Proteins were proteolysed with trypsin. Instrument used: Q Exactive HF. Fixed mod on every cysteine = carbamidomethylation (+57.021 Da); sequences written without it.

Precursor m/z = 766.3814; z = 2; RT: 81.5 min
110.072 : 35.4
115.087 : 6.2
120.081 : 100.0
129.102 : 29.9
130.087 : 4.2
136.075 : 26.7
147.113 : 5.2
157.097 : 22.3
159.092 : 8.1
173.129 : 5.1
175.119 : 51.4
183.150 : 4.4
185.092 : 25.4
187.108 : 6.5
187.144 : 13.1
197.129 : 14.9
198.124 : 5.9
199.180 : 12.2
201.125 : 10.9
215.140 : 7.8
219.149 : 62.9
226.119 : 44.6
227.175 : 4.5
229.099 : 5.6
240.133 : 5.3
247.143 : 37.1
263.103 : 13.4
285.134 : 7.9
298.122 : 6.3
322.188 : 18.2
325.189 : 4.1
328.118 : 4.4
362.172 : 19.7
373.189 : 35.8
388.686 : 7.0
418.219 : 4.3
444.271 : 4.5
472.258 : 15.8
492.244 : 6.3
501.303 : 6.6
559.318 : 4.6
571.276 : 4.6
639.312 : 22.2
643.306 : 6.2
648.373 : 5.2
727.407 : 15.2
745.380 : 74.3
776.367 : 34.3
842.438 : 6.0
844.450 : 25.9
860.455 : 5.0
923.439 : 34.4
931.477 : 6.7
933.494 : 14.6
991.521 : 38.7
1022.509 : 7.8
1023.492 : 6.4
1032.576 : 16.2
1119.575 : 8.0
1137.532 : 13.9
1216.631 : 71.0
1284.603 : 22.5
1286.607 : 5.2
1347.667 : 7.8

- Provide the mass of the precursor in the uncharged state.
  From (m/z − 1.00728) × 2 we get 1530.748 Da.

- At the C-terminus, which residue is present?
  Arginine (R)

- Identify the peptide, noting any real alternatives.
  SPMPQFVPMVWGR
ID confidence: 0.99

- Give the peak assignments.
  immonium F 120.081
y6 745.380
y10 1216.631
internal-FV-CO 219.149
y1 175.119
internal-PQ 226.119
y8 991.521
internal-FV 247.143
y6++ 373.189
y7 844.450
b2 185.092
a2 157.097
internal-PQFV 472.258
internal-VP 197.129
immonium W 159.092
y9 1119.575
y11 1347.667
b3-H2O 298.122
internal-PQ-CO 198.124
internal-PM 229.099
y3 418.219

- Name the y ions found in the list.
  y1, y3, y6, y7, y8, y9, y10 and y11.

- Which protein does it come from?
  Asl1-like glycosyl hydrolase catalytic domain-containing protein (DPMN_048443, A0A9D4DA12), residues 64 to 76.

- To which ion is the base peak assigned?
  The identity of the m/z 120.081 peak is immonium F: the immonium ion of phenylalanine.

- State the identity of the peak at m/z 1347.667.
  Peak at m/z 1347.667, assigned y11: the last 11 residues (MPQFVPMVWGR), charge 1+.